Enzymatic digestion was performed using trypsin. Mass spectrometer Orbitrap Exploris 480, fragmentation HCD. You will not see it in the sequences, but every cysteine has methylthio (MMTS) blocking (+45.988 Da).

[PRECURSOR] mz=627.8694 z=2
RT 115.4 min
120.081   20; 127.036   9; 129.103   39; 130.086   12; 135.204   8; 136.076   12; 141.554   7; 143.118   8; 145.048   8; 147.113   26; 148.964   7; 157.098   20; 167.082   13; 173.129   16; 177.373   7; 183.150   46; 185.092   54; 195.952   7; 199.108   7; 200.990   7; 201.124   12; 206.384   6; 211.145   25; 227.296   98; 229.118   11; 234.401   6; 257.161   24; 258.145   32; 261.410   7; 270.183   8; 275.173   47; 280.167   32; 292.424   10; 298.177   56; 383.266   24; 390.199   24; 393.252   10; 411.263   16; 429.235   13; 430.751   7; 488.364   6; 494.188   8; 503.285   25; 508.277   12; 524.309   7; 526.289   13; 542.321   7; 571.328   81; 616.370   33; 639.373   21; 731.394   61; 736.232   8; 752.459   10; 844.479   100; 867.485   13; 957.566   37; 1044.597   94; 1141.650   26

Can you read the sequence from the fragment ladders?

For the precursor at m/z 627.8694 in charge state 2+, the neutral mass is 1253.724 Da.

With water plus a proton (19.018) as the starting point, the y ladder from the C-terminus reads:
y1 147.113: +128.095 = K
y2 275.173: +128.060 = Q
y3 390.199: +115.026 = D
y4 503.285: +113.086 = L/I
y5 616.370: +113.085 = L/I
y6 731.394: +115.024 = D
y7 844.479: +113.085 = L/I
y8 957.566: +113.087 = L/I
y9 1044.597: +87.031 = S
y10 1141.650: +97.053 = P
From the last y ion to the intact peptide (MH+): 113.08 = L/I

Take a proton (1.007) as the start and read the b series from the N-terminus:
b2 211.145: +210.138 = a gap (could be L/I + P, in either order)
b3 298.177: +87.032 = S
b4 411.263: +113.086 = L/I
b6 639.373: +228.110 = a gap (could be D + L/I, or E + V, or M + P, in either order)
b7 752.459: +113.086 = L/I

The peptide comes out as LPSILDILDQK, calculated mass 1253.723 Da. Telling L from I takes more than these masses.

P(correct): 99%
Annotation:
129.103  y1-H2O
130.086  y1-NH3
147.113  y1
157.098  internal PS-CO
167.082  internal PS-H2O
173.129  internal SI-CO
183.150  a2
185.092  internal PS
201.124  internal SI
211.145  b2
229.118  internal LD
257.161  y2-H2O
258.145  y2-NH3
270.183  a3
275.173  y2
280.167  b3-H2O
298.177  b3
383.266  a4
390.199  y3
393.252  b4-H2O
411.263  b4
429.235  internal SILD
503.285  y4
526.289  internal PSILD
571.328  y10++
616.370  y5
639.373  b6
731.394  y6
752.459  b7
844.479  y7
957.566  y8
1044.597  y9
1141.650  y10